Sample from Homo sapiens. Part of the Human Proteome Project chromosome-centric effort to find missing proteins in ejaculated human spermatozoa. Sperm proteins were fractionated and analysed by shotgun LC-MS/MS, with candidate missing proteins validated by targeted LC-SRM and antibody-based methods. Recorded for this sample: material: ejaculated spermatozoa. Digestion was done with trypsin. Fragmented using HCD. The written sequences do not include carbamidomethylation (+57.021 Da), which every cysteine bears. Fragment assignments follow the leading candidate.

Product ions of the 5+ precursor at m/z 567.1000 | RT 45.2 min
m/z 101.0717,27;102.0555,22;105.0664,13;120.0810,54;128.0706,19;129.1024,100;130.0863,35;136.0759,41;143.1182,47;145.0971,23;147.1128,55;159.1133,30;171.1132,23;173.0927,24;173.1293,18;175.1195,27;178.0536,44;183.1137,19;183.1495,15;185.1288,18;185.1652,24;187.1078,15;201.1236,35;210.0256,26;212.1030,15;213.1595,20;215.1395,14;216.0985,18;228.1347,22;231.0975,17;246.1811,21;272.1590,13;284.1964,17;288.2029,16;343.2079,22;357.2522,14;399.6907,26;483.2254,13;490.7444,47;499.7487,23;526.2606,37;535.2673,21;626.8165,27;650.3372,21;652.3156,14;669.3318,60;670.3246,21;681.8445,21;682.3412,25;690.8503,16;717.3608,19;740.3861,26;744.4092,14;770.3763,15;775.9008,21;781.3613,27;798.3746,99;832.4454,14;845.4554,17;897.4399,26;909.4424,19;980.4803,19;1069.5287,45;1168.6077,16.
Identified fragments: 147.1128 (y1 +K); 246.1811 (y2 +V); 173.1293 (y3²⁺ +V); 652.3156 (y5 +CM[Oxidation]); 781.3613 (y6 +E); 626.8165 (y10²⁺); 690.8503 (y11²⁺ +Q); 740.3861 (y12²⁺ +V); 775.9008 (y13²⁺ +A); 832.4454 (y14²⁺ +L); 187.1078 (b2 +SV); 343.2079 (b3 +R); 669.3318 (b6 +PND); 798.3746 (b7 +E); 399.6907 (b7²⁺); 897.4399 (b8 +V); 499.7487 (b9²⁺ +T); 1069.5287 (b10 +A); 535.2673 (b10²⁺); 129.1024 (y1-H2O); 130.0863 (y1-NH3); 717.3608 (y6-CH4SO); 845.4554 (y7-CH4SO); 681.8445 (y11-H2O²⁺); 980.4803 (b9-H2O); 490.7444 (b9-H2O²⁺); 526.2606 (b10-H2O²⁺); 159.1133 (a2); 770.3763 (a7); 143.1182 (int. AV-CO); 145.0971 (int. TA-CO); 171.1132 (int. AV); 173.0927 (int. TA); 183.1137 (int. VT-H2O); 185.1288 (int. LA); 185.1652 (int. VL-CO); 201.1236 (int. VT); 212.1030 (int. PN); 213.1595 (int. VL); 228.1347 (int. VQ); 231.0975 (int. TE); 272.1590 (int. VTA); 284.1964 (int. AVL); 101.0717 (Q immonium); 102.0555 (E immonium); 682.3412 (y11-H2O²⁺ isotope)
Peptide call: SVRPNDEVTAVLAVQTELKECM[Oxidation]VVK
Match probability: 0.99
Alternatives: none found
Monoisotopic mass: 2830.4569 Da
Matched intensity: 76%
Bond coverage: 17 of 24
Protein: Prolactin-inducible protein (PIP, P12273)
Residues: 45-69
Taxon: Homo sapiens
Precursor neutral mass: 2830.464 Da
Order not shown by the fragments: S1-V2, P4-D6, T16-K19, C21-M22